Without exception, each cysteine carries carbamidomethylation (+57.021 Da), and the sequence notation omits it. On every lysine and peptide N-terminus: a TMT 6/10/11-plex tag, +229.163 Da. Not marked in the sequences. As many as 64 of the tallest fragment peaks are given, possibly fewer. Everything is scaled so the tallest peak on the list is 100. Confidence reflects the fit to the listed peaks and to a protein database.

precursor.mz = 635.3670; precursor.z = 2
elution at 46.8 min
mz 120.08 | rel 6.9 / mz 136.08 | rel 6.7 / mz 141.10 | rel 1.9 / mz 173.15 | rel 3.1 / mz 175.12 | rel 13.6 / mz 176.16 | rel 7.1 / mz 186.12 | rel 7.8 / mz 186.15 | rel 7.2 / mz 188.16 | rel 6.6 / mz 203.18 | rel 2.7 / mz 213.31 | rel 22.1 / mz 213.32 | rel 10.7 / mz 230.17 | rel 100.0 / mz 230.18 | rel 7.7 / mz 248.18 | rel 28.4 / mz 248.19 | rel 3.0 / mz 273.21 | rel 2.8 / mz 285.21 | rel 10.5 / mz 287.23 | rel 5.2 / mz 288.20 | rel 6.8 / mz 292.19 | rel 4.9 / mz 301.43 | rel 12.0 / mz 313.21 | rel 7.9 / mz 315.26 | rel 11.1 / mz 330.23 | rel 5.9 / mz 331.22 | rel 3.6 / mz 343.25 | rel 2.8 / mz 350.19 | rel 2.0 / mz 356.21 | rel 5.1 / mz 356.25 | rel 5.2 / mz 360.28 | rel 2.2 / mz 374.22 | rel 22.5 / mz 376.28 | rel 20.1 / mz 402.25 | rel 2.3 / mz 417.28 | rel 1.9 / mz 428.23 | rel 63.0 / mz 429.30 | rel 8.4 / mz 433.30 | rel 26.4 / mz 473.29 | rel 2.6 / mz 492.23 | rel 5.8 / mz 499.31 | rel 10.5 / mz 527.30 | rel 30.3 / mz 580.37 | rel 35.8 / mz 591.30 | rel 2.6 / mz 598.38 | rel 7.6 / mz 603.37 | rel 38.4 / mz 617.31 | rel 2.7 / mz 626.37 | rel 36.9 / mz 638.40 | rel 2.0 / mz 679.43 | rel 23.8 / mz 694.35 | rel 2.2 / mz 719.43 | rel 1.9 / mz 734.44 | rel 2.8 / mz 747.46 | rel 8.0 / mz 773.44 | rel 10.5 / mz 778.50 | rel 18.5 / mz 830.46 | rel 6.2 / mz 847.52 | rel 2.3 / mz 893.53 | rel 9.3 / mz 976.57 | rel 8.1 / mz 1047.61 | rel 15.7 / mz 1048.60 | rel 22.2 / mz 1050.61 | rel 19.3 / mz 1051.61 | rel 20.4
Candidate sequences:
- M[Oxidation]DVVFGK - 99%
Modified residues: oxidation on M1
Chemical formula: C52[13C]8H98N10[15N]2O15S
Precursor error: -0.8 ppm
Intensity explained: 53%
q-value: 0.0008
Taxon: Mus musculus
Interpreted peaks:
immonium F	120.08
intact tag	230.17
y1	376.28
b2-CH4SO	428.23
y2	433.30
b2	492.23
b3-CH4SO	527.30
y3	580.37
b3	591.30
p-CH4SO++	603.37
b4-CH4SO	626.37
y4	679.43
b5-CH4SO	773.44
y5	778.50
b6-CH4SO	830.46
y6	893.53

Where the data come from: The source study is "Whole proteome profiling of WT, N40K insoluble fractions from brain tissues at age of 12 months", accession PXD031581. The biological material was derived from Mus musculus. Conditions of this sample: run type: fraction series; material: hippocampus; time: 12 months of age; extract: RIPA-insoluble fraction (8 M urea, 2% SDS); tmt mix: wild type and N40K transgenic; fraction: 29. Proteolytic enzyme: trypsin. The spectra come from Q Exactive HF, and fragmentation was by HCD.